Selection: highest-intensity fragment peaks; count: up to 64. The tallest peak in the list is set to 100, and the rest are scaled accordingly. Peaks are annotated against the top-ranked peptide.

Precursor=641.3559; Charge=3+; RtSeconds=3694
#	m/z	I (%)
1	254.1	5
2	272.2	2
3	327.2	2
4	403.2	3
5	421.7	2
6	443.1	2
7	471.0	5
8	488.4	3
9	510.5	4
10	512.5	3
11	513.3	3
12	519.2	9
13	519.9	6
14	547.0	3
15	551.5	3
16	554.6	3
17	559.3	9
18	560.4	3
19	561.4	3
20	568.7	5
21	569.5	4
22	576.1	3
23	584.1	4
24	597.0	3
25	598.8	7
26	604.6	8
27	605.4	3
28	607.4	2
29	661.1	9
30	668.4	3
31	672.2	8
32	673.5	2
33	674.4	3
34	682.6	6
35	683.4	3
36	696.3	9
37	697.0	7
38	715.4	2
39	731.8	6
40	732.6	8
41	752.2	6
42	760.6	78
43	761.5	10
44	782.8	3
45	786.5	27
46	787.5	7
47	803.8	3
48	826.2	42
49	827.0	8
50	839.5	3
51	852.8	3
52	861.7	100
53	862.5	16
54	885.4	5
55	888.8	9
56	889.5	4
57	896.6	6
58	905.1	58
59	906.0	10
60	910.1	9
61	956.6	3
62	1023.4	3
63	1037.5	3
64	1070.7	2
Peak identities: 559.3 y5; 786.5 y7; 885.4 y8; 956.6 y9; 1070.7 y10; 604.6 y11^2; 661.1 y12^2; 696.3 y13^2; 760.6 y15^2; 826.2 y16^2; 861.7 y17^2; 905.1 y18^2; 272.2 b3; 403.2 b4; 715.4 b8; 1037.5 b11; 519.2 b11^2; 888.8 b18^2; 254.1 b3-H2O; 513.3 b6-H2O; 560.4 y5+i; 787.5 y7+i
Rank 1: ISAMGAAIHNAVNIAEIVK
Conf.: firm
Alternatives: nothing close
Mods: none; Chemical formula: C84H144N24O25S; Cleavages seen: 13 of 18; Precursor neutral mass: 1921.046 Da; Residues whose order the peaks leave open: G5-A6, N13-I14, A15-V18

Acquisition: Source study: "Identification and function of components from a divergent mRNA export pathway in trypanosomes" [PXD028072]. The sample under study is from Trypanosoma cruzi Dm28c. Cleavage enzyme: trypsin. The mass spectrometer used for acquisition was LTQ Orbitrap XL ETD. Fragment m/z values are accurate only to about 0.5.